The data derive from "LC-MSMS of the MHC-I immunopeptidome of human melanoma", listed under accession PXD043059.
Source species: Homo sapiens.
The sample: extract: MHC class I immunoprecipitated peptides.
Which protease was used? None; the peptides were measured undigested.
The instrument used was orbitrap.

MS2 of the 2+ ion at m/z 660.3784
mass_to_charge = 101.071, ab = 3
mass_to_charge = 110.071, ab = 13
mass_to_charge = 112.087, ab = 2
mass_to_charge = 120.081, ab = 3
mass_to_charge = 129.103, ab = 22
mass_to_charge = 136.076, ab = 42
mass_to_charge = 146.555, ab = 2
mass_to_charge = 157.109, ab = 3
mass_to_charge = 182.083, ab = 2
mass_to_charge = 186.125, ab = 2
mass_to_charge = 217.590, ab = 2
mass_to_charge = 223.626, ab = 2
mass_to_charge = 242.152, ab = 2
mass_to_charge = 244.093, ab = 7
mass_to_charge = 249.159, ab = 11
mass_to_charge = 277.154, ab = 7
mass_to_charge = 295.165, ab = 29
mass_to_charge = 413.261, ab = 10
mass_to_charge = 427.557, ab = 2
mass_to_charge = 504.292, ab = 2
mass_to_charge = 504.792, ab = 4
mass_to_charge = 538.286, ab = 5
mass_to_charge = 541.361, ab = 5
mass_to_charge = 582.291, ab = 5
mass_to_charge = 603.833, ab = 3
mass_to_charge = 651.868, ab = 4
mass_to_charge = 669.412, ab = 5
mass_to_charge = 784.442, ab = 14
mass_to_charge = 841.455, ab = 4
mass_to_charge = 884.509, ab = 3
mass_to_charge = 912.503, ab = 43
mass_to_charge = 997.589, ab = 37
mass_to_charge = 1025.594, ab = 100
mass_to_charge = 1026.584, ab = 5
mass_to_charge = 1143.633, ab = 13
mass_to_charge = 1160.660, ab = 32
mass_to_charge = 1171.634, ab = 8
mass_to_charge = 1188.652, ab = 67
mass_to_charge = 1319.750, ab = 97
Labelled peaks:
- 1025.594: b9
- 1319.750: p
- 1188.652: b10
- 912.503: b8
- 136.076: imm. Y
- 997.589: a9
- 1160.660: a10
- 295.165: y2
- 784.442: b6
- 413.261: b3
- 1171.634: b10-NH3
- 244.093: internal-QD
- 277.154: y2-H2O
- 541.361: b4
- 669.412: b5
- 651.868: p-NH3(2+)
- 504.792: b9-NH3(2+)
- 841.455: b7
- 101.071: imm. Q
- 884.509: a8
- 504.292: b9-H2O(2+)
- 112.087: imm. R-NH3
- 242.152: internal-GAL
Sequences that fit:
#1 RQKKQDGALYL (99%)
Calculated monoisotopic mass: 1318.7357 Da | Mass error: +4.9 ppm | Matched intensity: 85% | Bond coverage: 8 of 10 | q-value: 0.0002 | Protein: General transcription factor IIH subunit 1 (GTF2H1, P32780) | Protein positions: 16-26 | Protein's organism: Homo sapiens | Observed mass: 1318.742 Da